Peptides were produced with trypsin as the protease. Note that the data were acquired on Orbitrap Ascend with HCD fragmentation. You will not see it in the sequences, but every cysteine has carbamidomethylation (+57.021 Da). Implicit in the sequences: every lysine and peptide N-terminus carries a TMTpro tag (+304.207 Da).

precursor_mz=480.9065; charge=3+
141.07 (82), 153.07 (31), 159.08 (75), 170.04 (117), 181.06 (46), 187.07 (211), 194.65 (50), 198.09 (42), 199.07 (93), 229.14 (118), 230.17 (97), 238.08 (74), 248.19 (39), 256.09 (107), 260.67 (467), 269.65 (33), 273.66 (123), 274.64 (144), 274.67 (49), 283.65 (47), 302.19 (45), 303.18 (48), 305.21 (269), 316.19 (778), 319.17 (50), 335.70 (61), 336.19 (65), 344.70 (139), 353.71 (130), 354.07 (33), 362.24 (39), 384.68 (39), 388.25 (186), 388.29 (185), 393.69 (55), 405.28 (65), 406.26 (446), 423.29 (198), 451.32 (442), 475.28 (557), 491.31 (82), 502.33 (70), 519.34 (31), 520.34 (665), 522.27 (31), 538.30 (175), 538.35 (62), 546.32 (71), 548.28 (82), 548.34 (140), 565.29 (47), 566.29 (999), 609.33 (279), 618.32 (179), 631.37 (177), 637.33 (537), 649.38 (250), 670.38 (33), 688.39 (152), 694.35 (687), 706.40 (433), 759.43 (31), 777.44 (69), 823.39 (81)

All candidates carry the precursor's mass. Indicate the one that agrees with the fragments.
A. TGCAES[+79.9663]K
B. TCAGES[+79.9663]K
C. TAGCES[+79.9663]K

Answer: B (TCAGES[+79.9663]K).

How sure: 99%
Ions assigned: 159.08 GE-CO internal, 187.07 GE internal, 260.67 y2-H3PO4^2, 305.21 cleaved tag, 353.71 y4-H3PO4^2, 354.07 GES[+79.9663] internal, 393.69 y4-H2O^2, 406.26 b1, 451.32 y1, 520.34 y2-H3PO4, 538.30 a2, 548.28 b2-H2O, 566.29 b2, 609.33 a3, 618.32 y2, 637.33 b3, 649.38 y3-H3PO4, 694.35 b4, 706.40 y4-H3PO4, 777.44 y5-H3PO4, 823.39 b5